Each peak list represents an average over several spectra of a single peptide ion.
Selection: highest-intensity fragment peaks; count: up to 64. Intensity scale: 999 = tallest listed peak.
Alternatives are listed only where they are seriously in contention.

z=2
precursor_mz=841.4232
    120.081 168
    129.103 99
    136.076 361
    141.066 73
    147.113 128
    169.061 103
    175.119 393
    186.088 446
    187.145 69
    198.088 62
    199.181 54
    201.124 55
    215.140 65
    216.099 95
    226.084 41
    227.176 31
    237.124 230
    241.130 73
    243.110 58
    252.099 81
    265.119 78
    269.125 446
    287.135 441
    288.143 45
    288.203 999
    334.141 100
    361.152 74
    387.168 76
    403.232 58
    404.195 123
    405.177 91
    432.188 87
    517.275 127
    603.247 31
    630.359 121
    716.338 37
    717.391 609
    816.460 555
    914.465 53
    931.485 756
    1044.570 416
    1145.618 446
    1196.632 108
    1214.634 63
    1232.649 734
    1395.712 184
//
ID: ANTYSTLDVSLNDLR - secure, 99%
PTMs: none
Calculated monoisotopic mass: 1680.8319 Da
Bonds covered: 13 of 14
Protein's organism: Escherichia coli
Ion assignments: y1 at 175.119, y2 at 288.203, y3 at 403.232, y4 at 517.275, y5 at 630.359, y6 at 717.391, y7 at 816.460, y8 at 931.485, y9 at 1044.570, y10 at 1145.618, y11 at 1232.649, y12 at 1395.712, b2 at 186.088, b3 at 287.135, y8-17 at 914.465, y11-18 at 1214.634, b2-17 at 169.061, b3-18 at 269.125, b4-18 at 432.188, int. TL-28 at 187.145, int. NT-18 at 198.088, int. SL at 201.124, int. TL at 215.140, int. NT at 216.099, int. TY-28 at 237.124, int. TY at 265.119, Y immonium at 136.076, b3 13C at 288.143

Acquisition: Origin (species): Escherichia coli. Fragmentation | HCD.